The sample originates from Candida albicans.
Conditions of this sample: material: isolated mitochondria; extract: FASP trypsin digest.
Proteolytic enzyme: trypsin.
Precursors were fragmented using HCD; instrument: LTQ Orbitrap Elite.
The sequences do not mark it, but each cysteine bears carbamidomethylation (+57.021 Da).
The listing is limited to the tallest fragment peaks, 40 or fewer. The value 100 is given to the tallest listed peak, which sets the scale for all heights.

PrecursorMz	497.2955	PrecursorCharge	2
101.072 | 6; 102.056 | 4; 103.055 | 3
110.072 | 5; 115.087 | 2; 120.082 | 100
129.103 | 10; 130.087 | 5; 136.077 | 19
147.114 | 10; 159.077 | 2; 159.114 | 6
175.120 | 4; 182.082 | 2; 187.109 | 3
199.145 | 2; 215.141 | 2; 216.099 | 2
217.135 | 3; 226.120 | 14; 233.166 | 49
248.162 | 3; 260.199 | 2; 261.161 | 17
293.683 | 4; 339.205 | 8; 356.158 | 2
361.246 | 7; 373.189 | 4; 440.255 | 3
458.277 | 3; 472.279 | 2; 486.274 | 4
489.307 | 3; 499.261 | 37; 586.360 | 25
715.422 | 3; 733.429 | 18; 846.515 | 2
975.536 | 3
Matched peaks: {"y_1 +K": 147.114, "y_2 +T": 248.162, "y_3 +L": 361.246, "y_4 +Q": 489.307, "y_5 +P": 586.360, "y_5++": 293.683, "y_6 +F": 733.429, "y_7 +L": 846.515, "b_2 +FL": 261.161, "y_1-H2O": 129.103, "y_1-NH3": 130.087, "y_4-NH3": 472.279, "y_6-H2O": 715.422, "a_2": 233.166, "int. LT": 215.141, "int. PQ": 226.120, "int. PQL": 339.205, "int. FPQ": 373.189, "int. PQLT": 440.255, "int. LFPQ": 486.274, "imm(Q)": 101.072, "imm(F)": 120.082}
Potential peptides: {"FLFPQLTK": 0.99}
Theoretical neutral mass: 992.5695 Da
Precursor error: +7.0 ppm
Bonds covered: 7 of 7
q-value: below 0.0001
Protein: Fre30p (FRE30, A0A1D8PTF8)
Species: Candida albicans
Order taken from the database: none